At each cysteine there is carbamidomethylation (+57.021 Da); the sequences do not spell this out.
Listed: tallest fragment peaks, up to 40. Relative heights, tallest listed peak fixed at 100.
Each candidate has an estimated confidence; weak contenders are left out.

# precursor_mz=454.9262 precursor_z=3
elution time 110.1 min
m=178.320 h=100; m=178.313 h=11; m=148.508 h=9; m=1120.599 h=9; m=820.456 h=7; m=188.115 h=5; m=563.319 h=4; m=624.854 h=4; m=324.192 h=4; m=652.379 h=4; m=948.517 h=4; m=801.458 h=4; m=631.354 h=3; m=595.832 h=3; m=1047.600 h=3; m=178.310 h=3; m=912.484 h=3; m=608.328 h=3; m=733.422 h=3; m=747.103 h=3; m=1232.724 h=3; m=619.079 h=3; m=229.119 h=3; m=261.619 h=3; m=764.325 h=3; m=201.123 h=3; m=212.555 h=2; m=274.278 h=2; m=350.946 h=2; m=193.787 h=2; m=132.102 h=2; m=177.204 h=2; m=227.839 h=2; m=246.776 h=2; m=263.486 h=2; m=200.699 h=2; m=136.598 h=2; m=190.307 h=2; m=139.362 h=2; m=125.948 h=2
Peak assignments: 132.102 -> y1, 324.192 -> y6^2+, 631.354 -> z6, 801.458 -> z8, 1047.600 -> z10, 229.119 -> b2, 563.319 -> c5, 733.422 -> c7, 820.456 -> c8, 948.517 -> c9, 1120.599 -> c11, 624.854 -> c12^2+, 1232.724 -> z12+H, 201.123 -> a2
Matches:
  DLAFVVASQATKL [0.99]
Molecular formula: C62H103N15O19
Calculated monoisotopic mass: 1361.7555 Da
Error: +1.0 ppm
Intensity explained: 23%
Species: Homo sapiens
Residues whose order the peaks leave open: D1-L2, F4-V5, V6-A7, A10-T11

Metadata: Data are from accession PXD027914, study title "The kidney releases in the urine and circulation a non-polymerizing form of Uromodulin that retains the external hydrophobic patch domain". Species sampled: Homo sapiens. Sample details: method: Orbitrap Fusion Lumos, chymotrypsin digest, EThcD. Protease for the digest: chymotrypsin. Precursor fragmentation: EThcD.